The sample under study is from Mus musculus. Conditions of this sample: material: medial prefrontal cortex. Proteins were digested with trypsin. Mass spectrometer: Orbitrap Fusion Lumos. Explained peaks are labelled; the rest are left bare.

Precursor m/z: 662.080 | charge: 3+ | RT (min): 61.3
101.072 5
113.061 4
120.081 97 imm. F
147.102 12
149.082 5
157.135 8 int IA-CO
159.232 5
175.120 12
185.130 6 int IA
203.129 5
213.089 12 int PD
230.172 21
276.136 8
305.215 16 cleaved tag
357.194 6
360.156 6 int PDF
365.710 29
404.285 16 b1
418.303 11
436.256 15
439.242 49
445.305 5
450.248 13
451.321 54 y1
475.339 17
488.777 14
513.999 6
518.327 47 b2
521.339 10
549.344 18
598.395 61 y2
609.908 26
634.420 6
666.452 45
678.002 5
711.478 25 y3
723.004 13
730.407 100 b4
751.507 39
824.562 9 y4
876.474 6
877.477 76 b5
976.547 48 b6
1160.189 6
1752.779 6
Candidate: [+304.2071]-VNPDFVIALIFK[+304.2071]
Estimated confidence: almost certain, 99%
Modified residues: a TMTpro tag on the N-terminus and a TMTpro tag on K12
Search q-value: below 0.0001
Precursor neutral mass: 1983.218 Da
Stretches of unproven order: P3-D4, I7-A8